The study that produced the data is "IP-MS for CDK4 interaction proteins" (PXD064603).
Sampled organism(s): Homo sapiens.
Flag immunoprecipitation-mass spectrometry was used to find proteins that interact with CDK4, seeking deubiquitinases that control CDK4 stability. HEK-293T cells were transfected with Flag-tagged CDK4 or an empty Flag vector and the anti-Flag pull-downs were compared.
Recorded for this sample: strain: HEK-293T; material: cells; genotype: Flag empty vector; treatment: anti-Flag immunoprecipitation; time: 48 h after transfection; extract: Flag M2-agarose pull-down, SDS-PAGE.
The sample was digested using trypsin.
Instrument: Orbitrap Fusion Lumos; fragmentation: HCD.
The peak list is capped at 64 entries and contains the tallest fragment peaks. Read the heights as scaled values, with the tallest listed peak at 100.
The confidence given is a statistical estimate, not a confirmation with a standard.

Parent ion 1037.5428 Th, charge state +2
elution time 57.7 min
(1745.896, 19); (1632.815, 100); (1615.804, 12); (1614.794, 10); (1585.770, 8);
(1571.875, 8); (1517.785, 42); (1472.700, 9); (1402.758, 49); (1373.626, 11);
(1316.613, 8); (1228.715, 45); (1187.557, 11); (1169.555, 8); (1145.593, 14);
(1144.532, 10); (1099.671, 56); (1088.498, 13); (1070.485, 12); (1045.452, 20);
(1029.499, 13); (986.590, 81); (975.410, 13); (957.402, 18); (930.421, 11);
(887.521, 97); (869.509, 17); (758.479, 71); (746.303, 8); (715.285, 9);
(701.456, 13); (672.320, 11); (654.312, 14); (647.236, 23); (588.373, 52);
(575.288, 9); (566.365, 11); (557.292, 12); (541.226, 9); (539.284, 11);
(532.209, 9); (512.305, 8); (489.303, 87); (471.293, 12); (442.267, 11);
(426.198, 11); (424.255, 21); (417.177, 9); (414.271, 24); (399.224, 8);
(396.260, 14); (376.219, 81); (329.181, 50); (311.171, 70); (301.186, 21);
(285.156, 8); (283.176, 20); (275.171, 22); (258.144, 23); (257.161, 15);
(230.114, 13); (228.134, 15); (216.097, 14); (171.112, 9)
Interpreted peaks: b2 = 171.112 | int. GGT = 216.097 | b3 = 228.134 | int. TQ = 230.114 | y2-H2O = 257.161 | y2-NH3 = 258.144 | y2 = 275.171 | a4 = 301.186 | b4-H2O = 311.171 | b4 = 329.181 | y3 = 376.219 | int. LVEG = 399.224 | a5 = 414.271 | int. C(pam)EL = 417.177 | b5-H2O = 424.255 | b5 = 442.267 | y4-H2O = 471.293 | y4 = 489.303 | int. DC(pam)EL = 532.209 | b6-H2O = 539.284 | b6 = 557.292 | y5 = 588.373 | b7-H2O = 654.312 | b7 = 672.320 | y6 = 701.456 | y7 = 758.479 | y8-H2O = 869.509 | y8 = 887.521 | b9-H2O = 957.402 | b9 = 975.410 | y9 = 986.590 | b10-H2O = 1070.485 | b10 = 1088.498 | y10 = 1099.671 | b11-H2O = 1169.555 | b11 = 1187.557 | y11 = 1228.715 | b12 = 1316.613 | b13 = 1373.626 | y12 = 1402.758 | y13 = 1517.785 | b15 = 1585.770 | y14-H2O = 1614.794 | y14-H2O M+1 = 1615.804 | y14 = 1632.815 | y15 = 1745.896
Candidate sequences:
1. LGGTIDDC(pam)ELVEGLVLTQK, probability 0.90
Calculated monoisotopic mass: 2073.0664 Da
Precursor error: +2.3 ppm
Bond coverage: 16 of 18
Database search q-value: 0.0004